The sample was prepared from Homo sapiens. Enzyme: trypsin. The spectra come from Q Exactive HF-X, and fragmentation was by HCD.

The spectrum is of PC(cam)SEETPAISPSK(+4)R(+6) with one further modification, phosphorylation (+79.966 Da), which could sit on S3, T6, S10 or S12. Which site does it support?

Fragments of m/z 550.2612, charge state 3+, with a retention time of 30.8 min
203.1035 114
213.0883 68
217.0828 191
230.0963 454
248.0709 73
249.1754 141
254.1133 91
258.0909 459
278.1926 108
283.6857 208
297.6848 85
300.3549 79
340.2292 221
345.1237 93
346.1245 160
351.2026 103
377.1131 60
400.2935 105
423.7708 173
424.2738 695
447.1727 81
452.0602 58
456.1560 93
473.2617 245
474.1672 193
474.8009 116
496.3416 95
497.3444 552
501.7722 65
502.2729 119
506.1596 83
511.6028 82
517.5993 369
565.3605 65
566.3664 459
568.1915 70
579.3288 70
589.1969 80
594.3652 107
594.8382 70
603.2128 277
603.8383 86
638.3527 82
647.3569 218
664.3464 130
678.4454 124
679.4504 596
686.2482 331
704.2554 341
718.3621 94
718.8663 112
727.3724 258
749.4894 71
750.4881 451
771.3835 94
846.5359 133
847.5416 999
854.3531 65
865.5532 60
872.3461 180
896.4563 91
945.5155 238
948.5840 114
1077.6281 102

Evidence: y4++ at 249.1754, y3 at 400.2935 and y4 at 497.3444. Fits S10. Does not fit S12. Looking at y8++ at 473.2617, b6 at 704.2554 and y8 at 945.5155, the match is with S10, not with T6. Localization to S10 is in line with y8++ at 473.2617, b5 at 603.2128 and b6 at 704.2554; localization to S3 is not. The position is S10, as in PC(cam)SEETPAIS(ph)PSK(+4)R(+6).

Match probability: 0.99
Ion assignments:
847.5416,y8-H3PO4
424.2738,y8-H3PO4++
679.4504,y6-H3PO4
497.3444,y4
258.0909,b2
566.3664,y5-H3PO4
230.0963,a2
750.4881,y7-H3PO4
517.5993,prec-H3PO4+++
704.2554,b6
686.2482,b6-H2O
603.2128,b5
727.3724,y13-H3PO4++
473.2617,y8++
945.5155,y8
340.2292,y6-H3PO4++
647.3569,y12-H3PO4++
283.6857,y5-H3PO4++
474.1672,b4
217.0828,int(SE)
872.3461,b8
346.1245,int(SEE)
249.1754,y4++
664.3464,y5
474.8009,y9-H3PO4++
948.5840,y9-H3PO4
400.2935,y3
1077.6281,y10-H3PO4
456.1560,b4-H2O
345.1237,b3
603.8383,y11-H3PO4++
447.1727,int(SEET)
248.0709,int(C(cam)S)
377.1131,int(C(cam)SE)